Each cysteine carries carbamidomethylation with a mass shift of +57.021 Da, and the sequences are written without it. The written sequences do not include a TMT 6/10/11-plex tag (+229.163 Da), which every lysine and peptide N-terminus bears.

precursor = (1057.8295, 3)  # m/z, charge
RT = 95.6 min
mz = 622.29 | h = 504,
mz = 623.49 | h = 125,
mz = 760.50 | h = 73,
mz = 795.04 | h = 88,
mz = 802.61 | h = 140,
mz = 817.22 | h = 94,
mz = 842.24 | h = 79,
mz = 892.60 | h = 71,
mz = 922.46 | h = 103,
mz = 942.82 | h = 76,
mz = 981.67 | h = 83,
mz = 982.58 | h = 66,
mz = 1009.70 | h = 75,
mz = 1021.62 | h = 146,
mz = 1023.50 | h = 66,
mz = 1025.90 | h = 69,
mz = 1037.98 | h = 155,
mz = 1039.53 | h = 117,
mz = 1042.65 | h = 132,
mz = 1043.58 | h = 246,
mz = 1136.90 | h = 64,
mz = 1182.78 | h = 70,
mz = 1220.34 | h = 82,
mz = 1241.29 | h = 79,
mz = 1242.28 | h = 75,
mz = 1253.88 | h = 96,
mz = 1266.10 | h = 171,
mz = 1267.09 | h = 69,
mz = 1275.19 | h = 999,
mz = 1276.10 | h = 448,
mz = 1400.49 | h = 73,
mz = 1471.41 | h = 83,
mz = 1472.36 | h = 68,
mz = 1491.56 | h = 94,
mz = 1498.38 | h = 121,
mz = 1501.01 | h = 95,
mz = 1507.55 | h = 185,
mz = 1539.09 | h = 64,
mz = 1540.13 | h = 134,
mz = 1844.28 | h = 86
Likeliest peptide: GGYDGYRPSFSNTPNSGYTQSQFSAPR via the M+1 peak (20%); or GGYDGYRPSFSNTPNSGYSQSQFTAPR via the M+1 peak (10%); or GGYDGYRPSFSN(deam)TPNSGYTQSQFSAPR (10%); or something unlisted (60%)
Fragment ions for the leading candidate: b4 = 622.29; b4 13C = 623.49; b6 = 842.24; y9 = 1021.62; b9 = 1182.78; y23-H2O(2+) = 1266.10; y23(2+) = 1275.19

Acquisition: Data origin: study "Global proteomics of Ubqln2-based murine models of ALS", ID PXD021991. Species listed for the study: Homo sapiens and Mus musculus. Sample conditions: material: hippocampus; tmt channels: Ubqln2 knockout and wild type littermates mixed; method: TMT10-plex SPS-MS3, Orbitrap Fusion; fraction: 5. The digestion used trypsin. Ion dissociation was performed by CID. Fragment tolerance: 0.5 m/z.